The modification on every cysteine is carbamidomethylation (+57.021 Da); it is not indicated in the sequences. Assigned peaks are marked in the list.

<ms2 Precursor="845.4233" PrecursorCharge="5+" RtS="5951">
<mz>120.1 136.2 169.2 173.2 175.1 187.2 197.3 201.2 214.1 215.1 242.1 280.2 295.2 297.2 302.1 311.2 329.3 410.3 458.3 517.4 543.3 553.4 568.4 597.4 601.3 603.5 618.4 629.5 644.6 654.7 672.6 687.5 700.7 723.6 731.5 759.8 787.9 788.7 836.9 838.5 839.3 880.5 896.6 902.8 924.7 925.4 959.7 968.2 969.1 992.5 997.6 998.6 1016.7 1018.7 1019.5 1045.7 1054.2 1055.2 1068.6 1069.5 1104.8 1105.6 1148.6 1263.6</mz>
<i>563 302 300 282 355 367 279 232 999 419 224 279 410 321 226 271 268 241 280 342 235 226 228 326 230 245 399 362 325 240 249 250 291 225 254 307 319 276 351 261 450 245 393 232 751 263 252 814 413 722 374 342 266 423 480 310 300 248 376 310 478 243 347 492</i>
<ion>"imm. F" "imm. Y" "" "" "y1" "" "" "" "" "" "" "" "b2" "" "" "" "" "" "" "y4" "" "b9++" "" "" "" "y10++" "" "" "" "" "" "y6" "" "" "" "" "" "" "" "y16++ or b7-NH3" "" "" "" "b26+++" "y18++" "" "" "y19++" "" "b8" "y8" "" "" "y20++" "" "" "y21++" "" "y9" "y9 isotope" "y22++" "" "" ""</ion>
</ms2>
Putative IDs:
1. FM[Oxidation]AQM[Oxidation]LTHISGDKPVTILTATSGDTGAAVAHAFYGLENVR - uncertain
2. FM[Oxidation]AQM[Oxidation]LTHLSGDKPVTILTATSGDTGAAVAHAFYGLENVR - uncertain
Observed mass: 4222.080 Da

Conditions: Recorded for this sample: organism: Salmonella enterica serovar Typhimurium; material: cells; medium: M9CA medium with glucose. Peptides were produced with trypsin as the protease. The instrument was Orbitrap Fusion Lumos. MS2 resolution: low (0.5 m/z tolerance).